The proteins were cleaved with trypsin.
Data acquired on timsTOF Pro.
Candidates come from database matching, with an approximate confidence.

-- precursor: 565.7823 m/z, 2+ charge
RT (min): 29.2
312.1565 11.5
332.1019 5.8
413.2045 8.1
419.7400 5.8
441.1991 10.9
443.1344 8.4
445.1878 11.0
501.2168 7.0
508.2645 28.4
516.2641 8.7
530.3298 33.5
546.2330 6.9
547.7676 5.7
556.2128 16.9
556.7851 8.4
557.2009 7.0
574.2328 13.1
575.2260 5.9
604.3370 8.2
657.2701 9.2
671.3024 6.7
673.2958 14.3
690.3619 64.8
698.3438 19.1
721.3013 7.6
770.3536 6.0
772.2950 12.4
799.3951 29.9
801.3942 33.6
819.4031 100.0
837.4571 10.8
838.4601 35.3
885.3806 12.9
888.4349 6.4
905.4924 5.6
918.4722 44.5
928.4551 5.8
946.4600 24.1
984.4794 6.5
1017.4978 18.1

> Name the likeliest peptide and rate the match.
{"DPVEC[+57.0215]GNLVK": "99%"}

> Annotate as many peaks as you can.
312.1565: b3 | 332.1019: int(C[+57.0215]GN) | 413.2045: a4 | 441.1991: b4 | 445.1878: int(C[+57.0215]GNL) | 508.2645: y9++ | 530.3298: y5 | 657.2701: int(PVEC[+57.0215]GN) | 690.3619: y6 | 772.2950: b7 | 801.3942: y7-H2O | 819.4031: y7 | 885.3806: b8 | 918.4722: y8